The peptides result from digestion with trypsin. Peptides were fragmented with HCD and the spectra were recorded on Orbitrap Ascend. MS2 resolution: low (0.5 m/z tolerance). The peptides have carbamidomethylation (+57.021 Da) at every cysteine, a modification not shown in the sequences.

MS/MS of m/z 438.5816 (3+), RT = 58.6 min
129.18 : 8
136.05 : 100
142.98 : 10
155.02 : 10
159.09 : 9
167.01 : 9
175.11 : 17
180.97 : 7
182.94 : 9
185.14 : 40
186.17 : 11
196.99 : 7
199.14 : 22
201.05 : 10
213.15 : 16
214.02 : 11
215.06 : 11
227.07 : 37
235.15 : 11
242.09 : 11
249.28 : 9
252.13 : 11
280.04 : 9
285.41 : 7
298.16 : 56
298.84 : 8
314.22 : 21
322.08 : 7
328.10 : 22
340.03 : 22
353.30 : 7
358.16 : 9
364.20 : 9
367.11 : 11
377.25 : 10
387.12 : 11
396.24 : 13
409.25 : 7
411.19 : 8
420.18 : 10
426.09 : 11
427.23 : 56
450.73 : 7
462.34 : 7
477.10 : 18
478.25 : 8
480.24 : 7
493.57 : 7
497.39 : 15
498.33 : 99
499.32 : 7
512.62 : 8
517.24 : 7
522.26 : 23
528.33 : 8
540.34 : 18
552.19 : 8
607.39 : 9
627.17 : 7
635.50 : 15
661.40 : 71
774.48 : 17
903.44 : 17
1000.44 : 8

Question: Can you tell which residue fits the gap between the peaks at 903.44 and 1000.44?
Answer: Gap: 97.00 | Match: proline (P) | Residue mass: 97.05

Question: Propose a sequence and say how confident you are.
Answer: VLTPELYAELR[Label:13C(6)15N(4)] (very high)

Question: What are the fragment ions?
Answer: y1 185.14 | y2 298.16 | y3 427.23 | y4 498.33 | y5 661.40 | y6 774.48 | y7 903.44 | y8 1000.44 | b2 213.15 | b3 314.22 | b4 411.19 | b5 540.34 | y4-H2O 480.24 | b5-H2O 522.26 | Y immonium 136.05 | y4 13C 499.32